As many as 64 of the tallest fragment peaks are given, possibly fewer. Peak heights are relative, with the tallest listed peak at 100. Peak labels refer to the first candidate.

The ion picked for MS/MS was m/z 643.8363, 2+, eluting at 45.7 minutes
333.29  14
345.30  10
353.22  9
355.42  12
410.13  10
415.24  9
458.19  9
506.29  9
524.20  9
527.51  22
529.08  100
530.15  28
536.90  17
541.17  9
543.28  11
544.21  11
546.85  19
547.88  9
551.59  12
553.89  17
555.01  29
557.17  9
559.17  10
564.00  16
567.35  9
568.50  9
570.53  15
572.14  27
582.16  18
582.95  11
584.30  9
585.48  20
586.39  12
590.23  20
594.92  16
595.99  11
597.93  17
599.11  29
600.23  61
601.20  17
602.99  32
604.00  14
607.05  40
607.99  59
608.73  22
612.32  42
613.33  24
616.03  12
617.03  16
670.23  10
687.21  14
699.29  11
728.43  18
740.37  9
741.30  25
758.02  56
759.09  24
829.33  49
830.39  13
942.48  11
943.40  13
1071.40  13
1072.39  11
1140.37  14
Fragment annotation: 333.29 = y2, 529.08 = y4, 600.23 = y5, 728.43 = y6, 829.33 = y7, 942.48 = y8, 1071.40 = y9, 458.19 = b4, 559.17 = b5, 687.21 = b6, 758.02 = b7, 1140.37 = b10, 541.17 = b5-H2O, 670.23 = b6-NH3, 741.30 = b7-NH3, 415.24 = y7^2 or y3-NH3, 530.15 = y4+i, 601.20 = y5+i, 759.09 = b7+i, 830.39 = y7+i, 1072.39 = y9+i
Call: [Carbamidomethyl]-GTELTQAPVWK 70% / GTE[Carbamidomethyl]LTQAPVWK 10%
The fragments leave the site open.
Protein's organism: Pseudomonas putida; Neutral mass: 1285.658 Da

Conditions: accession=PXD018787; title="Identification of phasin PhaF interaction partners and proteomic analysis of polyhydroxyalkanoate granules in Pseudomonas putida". Organism of origin: Pseudomonas putida KT2440. Pull-down eluates or isolated PHA granules run briefly on SDS-PAGE, two gel slices trypsin-digested; nanoLC on Acclaim PepMap C18 (110 min gradient), LTQ-Orbitrap Velos positive mode, top-15 CID. Conditions of this sample: strain: KT2440; material: PHA granules; medium: M63 nitrogen-limited minimal medium with 15 mM sodium octanoate; time: 24 hours; extract: glycerol gradient granule isolation. Cleaved with trypsin. Instrument: LTQ Orbitrap Velos; fragmentation: CID. Fragment m/z values are accurate only to about 0.5.